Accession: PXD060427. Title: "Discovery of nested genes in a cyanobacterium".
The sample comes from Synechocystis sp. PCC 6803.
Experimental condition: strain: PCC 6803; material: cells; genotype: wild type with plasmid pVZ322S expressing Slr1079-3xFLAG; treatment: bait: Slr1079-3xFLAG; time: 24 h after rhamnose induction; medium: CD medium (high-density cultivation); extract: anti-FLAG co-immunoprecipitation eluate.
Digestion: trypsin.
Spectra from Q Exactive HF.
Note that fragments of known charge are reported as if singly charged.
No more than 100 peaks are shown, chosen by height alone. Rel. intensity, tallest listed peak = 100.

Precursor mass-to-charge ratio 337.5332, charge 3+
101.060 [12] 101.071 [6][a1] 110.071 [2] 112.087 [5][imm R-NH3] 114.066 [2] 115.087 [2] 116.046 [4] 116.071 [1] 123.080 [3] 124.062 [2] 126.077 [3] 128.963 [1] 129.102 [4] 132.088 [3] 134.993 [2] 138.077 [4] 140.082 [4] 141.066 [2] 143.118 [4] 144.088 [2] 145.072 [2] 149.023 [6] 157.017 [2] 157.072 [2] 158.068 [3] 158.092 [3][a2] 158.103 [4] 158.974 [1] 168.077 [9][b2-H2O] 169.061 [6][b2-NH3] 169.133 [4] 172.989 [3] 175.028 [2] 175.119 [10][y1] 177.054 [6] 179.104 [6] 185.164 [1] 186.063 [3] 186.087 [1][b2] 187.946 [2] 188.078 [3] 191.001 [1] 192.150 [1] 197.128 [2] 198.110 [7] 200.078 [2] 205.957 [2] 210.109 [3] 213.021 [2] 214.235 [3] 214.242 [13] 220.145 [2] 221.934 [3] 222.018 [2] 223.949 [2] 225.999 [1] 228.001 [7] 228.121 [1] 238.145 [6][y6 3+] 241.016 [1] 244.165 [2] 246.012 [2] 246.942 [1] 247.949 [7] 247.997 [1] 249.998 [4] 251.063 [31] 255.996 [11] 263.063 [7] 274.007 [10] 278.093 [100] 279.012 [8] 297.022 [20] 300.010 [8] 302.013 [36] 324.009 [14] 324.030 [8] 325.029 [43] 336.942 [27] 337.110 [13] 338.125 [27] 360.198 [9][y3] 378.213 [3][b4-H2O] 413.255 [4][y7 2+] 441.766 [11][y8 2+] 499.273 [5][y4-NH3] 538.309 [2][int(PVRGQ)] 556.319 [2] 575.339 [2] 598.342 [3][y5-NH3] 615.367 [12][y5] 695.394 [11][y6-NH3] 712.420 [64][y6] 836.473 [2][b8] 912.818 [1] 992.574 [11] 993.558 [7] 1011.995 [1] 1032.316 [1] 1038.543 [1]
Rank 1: QGLPVRGQR (0.99)
Mods: none
Molecular formula: C42H75N17O12
Error: -0.3 ppm
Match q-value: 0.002